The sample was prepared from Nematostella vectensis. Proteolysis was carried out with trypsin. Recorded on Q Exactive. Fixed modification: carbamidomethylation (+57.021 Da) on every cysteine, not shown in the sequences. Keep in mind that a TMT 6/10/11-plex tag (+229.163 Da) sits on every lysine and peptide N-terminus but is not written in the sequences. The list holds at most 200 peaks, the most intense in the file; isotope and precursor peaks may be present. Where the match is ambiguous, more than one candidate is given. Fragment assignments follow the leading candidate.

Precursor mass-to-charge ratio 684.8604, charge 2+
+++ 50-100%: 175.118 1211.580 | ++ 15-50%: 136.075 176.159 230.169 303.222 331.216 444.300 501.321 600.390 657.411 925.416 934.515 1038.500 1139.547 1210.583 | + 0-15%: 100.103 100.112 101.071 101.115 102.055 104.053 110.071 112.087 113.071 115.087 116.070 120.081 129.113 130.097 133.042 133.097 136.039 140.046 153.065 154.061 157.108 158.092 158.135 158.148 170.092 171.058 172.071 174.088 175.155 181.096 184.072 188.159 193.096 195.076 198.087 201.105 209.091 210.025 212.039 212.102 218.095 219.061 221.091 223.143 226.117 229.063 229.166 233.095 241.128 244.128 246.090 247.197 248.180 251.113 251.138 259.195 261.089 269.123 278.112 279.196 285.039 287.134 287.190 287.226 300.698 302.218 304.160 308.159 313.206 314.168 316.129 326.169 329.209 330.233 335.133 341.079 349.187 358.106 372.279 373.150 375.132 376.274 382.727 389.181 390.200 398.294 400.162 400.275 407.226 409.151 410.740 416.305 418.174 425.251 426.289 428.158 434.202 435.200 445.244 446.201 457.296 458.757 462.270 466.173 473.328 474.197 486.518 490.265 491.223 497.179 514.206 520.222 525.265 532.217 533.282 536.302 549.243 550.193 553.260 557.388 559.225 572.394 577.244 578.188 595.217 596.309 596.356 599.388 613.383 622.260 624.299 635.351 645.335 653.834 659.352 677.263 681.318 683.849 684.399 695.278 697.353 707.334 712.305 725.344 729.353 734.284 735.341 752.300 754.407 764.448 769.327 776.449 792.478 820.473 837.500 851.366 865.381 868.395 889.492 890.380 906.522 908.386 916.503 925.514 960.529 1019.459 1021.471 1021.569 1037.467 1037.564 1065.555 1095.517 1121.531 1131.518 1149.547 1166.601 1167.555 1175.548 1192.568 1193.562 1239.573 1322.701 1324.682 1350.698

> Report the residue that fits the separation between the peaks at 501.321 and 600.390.
Spacing 99.069 -> valine (V), residue mass 99.068.

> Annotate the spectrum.
175.118: y1; 304.160: y2; 435.200: y3; 549.243: y4; 712.305: y5; 769.327: y6; 868.395: y7; 925.416: y8; 1038.500: y9; 331.216: b1; 444.300: b2; 501.321: b3; 600.390: b4; 657.411: b5; 820.473: b6; 934.515: b7; 1065.555: b8; 157.108: y1-H2O; 158.092: y1-NH3; 287.134: y2-NH3; 418.174: y3-NH3; 532.217: y4-NH3; 695.278: y5-NH3; 752.300: y6-NH3; 851.366: y7-NH3; 908.386: y8-NH3; 1021.471: y9-NH3; 426.289: b2-H2O; 916.503: b7-H2O; 303.222: a1; 416.305: a2; 473.328: a3; 572.394: a4; 792.478: a6; 906.522: a7; 1037.564: a8; 193.096: internal GY-CO; 218.095: internal NM-CO; 221.091: internal GY; 233.095: internal ME-CO; 246.090: internal NM; 261.089: internal ME; 278.112: internal YN; 335.133: internal GYN; 375.132: internal NME; 409.151: internal YNM; 434.202: internal VGYN; 466.173: internal GYNM; 102.055: imm(E); 104.053: imm(M); 112.087: imm(R-NH3); 129.113: imm(R); 136.075: imm(Y); 230.169: whole tag

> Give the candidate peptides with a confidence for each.
TIGVGYNMER
Chance of being right: 0.99
Runners-up: none